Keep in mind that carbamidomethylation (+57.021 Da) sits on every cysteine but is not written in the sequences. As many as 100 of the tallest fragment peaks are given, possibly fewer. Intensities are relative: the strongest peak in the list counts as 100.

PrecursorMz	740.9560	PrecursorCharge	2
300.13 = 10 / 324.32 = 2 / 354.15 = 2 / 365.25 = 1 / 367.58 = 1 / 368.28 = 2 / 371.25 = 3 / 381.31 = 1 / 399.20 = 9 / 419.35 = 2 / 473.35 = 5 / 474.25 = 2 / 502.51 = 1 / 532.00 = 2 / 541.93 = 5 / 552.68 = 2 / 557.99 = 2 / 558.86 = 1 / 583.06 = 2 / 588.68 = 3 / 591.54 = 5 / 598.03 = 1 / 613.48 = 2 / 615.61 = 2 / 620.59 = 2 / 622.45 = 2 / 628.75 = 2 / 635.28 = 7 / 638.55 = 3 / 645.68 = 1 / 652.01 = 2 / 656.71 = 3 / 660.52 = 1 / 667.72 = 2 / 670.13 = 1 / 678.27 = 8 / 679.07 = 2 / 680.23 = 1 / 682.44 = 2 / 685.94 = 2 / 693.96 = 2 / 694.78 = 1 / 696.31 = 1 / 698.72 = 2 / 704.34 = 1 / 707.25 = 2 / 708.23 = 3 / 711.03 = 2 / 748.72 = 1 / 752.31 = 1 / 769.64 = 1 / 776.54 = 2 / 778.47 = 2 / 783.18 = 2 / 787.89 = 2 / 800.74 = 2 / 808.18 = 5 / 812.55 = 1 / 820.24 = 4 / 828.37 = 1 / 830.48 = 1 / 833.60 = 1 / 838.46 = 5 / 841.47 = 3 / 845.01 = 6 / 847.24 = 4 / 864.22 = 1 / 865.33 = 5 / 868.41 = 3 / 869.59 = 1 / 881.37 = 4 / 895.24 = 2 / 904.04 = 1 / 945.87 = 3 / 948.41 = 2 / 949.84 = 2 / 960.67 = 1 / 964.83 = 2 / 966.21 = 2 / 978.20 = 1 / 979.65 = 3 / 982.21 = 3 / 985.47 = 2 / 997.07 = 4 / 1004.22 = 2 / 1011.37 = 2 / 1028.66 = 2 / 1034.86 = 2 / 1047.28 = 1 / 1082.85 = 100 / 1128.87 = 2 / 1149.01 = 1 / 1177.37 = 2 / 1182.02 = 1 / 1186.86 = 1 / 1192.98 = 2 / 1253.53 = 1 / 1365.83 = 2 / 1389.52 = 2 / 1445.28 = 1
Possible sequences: {"GELVPSGIILELLK": "secure"}
Modifications: none | Formula: C69H121N15O20 | Calculated mass: 1479.8912 Da | Mass error: +4.2 ppm | Share of listed intensity explained: 43% | Bonds covered: 4 of 13 | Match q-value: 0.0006 | From protein: Adenylate kinase isoenzyme 5 (Ak5, A4IFD0) | Location: 432-445 | Species: Bos taurus
Annotation: b_3 = 300.13, a_4 = 371.25, b_4 = 399.20, y_10^2 = 541.93, y_11^2 = 591.54, a_9 = 838.46, y_7 = 841.47, b_10 = 979.65, y_10 = 1082.85

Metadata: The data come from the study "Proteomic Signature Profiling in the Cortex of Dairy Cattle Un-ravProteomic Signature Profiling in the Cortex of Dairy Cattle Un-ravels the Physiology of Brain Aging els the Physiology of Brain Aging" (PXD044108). The sample derives from Bos taurus. Sample details: material: brain cortex; health: healthy; treatment: aged (16-24 years). The proteins were cleaved with trypsin. The instrument was LTQ Orbitrap, and the fragmentation method was CID. Fragment masses are of low resolution, good to about 0.5 m/z.